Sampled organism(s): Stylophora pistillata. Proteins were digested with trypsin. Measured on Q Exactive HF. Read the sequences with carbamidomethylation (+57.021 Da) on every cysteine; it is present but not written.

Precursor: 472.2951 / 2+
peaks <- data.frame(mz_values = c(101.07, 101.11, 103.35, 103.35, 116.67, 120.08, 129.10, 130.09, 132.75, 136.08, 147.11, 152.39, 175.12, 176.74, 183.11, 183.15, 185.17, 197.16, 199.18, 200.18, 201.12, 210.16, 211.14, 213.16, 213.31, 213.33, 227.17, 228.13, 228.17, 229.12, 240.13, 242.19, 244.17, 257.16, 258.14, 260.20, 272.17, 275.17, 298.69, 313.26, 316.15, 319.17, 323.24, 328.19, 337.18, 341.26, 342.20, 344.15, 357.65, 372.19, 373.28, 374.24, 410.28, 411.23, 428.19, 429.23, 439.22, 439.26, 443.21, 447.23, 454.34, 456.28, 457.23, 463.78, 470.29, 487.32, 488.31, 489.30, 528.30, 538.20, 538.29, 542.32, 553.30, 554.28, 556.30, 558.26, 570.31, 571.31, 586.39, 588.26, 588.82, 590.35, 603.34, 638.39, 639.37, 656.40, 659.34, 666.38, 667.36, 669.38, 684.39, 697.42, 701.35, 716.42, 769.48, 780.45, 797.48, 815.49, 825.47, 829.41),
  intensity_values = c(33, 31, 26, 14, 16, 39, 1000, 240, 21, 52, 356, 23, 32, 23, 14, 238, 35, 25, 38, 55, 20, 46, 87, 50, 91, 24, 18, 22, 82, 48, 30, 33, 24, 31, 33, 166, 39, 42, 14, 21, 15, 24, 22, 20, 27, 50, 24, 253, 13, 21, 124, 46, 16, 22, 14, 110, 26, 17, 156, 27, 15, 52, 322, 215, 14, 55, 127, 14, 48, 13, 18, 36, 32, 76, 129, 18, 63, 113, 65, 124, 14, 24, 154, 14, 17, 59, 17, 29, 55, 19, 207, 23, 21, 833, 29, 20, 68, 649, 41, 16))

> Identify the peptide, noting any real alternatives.
1) KVIN[+0.9840]DLIK: 0.90
2) KVIN[+0.9840]DLLK: 0.05

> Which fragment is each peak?
101.11  a1
129.10  y1-H2O
130.09  y1-NH3
147.11  y1
185.17  VI-CO internal
199.18  LI-CO internal
200.18  a2
201.12  IN[+0.9840]-CO internal
210.16  b2-H2O
211.14  b2-NH3
213.16  VI internal
227.17  LI internal
228.17  b2
229.12  IN[+0.9840] internal
242.19  y2-H2O
260.20  y2
313.26  a3
323.24  b3-H2O
328.19  VIN[+0.9840] internal
341.26  b3
342.20  DLI internal
344.15  IN[+0.9840]D internal
373.28  y3
439.26  b4-NH3
443.21  VIN[+0.9840]D internal
456.28  b4
457.23  IN[+0.9840]DL internal
463.78  precursor-NH3 2+
470.29  y4-H2O
488.31  y4
553.30  b5-H2O
554.28  b5-NH3
571.31  b5
603.34  y5
656.40  a6
666.38  b6-H2O
684.39  b6
716.42  y6
769.48  a7
780.45  b7-NH3
797.48  b7
815.49  y7

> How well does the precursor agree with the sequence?
Referenced to the computed m/z of 472.2948, the error is +0.7 ppm.